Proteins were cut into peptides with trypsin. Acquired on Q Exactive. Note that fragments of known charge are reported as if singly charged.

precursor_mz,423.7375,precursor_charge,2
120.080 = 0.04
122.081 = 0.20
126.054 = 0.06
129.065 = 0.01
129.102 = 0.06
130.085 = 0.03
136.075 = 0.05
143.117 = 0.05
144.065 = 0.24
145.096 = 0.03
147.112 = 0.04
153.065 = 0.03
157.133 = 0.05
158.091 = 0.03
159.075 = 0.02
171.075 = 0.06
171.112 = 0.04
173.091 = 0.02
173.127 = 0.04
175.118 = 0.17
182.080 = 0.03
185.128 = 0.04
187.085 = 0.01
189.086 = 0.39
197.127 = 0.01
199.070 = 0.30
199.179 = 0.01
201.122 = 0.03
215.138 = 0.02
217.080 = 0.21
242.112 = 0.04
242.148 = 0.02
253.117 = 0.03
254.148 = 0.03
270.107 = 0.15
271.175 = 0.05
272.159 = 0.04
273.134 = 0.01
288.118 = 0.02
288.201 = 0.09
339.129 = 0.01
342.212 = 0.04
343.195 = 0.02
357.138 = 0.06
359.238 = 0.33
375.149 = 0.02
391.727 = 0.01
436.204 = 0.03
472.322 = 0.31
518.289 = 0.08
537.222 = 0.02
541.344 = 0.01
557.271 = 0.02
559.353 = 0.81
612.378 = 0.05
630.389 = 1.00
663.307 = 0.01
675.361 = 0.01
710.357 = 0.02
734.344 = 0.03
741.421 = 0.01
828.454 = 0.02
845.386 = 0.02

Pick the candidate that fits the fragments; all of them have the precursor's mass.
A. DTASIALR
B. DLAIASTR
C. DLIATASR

A, namely DTASIALR. b and y ions matched to peaks: 9 for A, 1 for B and 1 for C.

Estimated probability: 99%
Fragment matches: [(175.118, "y1"), (288.201, "y2"), (359.238, "y3"), (472.322, "y4"), (559.353, "y5"), (630.389, "y6"), (217.080, "b2"), (288.118, "b3"), (375.149, "b4"), (158.091, "y1-NH3"), (271.175, "y2-NH3"), (342.212, "y3-NH3"), (541.344, "y5-H2O"), (612.378, "y6-H2O"), (199.070, "b2-H2O"), (270.107, "b3-H2O"), (357.138, "b4-H2O"), (189.086, "a2"), (145.096, "TA-CO internal"), (157.133, "IA-CO internal"), (159.075, "AS internal"), (173.091, "TA internal"), (173.127, "SI-CO internal"), (185.128, "IA internal"), (201.122, "SI internal"), (254.148, "ASI-H2O internal"), (272.159, "ASI internal"), (343.195, "ASIA internal")]